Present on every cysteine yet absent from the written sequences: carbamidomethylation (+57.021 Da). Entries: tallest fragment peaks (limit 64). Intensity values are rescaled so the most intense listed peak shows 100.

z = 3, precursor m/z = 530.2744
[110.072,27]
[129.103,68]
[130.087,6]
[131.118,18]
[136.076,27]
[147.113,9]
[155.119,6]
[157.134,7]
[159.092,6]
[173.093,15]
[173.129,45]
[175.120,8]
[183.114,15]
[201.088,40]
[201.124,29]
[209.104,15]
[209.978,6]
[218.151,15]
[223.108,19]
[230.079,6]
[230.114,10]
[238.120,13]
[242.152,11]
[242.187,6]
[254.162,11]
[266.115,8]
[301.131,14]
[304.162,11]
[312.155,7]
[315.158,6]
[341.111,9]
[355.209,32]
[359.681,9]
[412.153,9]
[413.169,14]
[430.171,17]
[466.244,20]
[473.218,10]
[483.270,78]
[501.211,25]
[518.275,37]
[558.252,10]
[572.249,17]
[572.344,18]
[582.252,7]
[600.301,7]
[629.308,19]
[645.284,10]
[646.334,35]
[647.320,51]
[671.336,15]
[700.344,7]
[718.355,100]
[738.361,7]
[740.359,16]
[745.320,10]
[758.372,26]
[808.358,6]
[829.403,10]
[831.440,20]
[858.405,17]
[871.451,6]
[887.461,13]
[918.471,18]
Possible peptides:
1) LKEDGGASLAEYHAK, very high
PTMs: none
Theoretical neutral mass: 1587.7893 Da
Explained intensity: 58%
Bonds covered: 11 of 14
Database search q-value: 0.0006
Precursor neutral mass: 1587.801 Da
Specificity: one end was not made by the enzyme
Fragment assignments: 147.113 (y1); 218.151 (y2); 355.209 (y3); 518.275 (y4); 647.320 (y5); 718.355 (y6); 359.681 (y6 2+); 831.440 (y7); 918.471 (y8); 738.361 (y14 2+); 242.187 (b2); 600.301 (b6); 671.336 (b7); 758.372 (b8); 871.451 (b9); 129.103 (y1-H2O); 130.087 (y1-NH3); 201.124 (y2-NH3); 629.308 (y5-H2O); 315.158 (y5-H2O 2+); 700.344 (y6-H2O); 740.359 (b8-H2O); 173.093 (int AE-CO); 201.088 (int AE); 209.104 (int HA); 230.079 (int DGG); 301.131 (int YH); 430.171 (int EYH); 501.211 (int AEYH); 110.072 (immonium H); 136.076 (immonium Y)

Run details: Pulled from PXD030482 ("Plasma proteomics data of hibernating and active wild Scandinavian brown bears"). Sample from Ursus arctos arctos. Sample details: material: blood plasma (EDTA); extract: 50K MWCO filter permeate. The proteins underwent trypsin digestion. Recorded with HCD fragmentation (instrument: Q Exactive HF).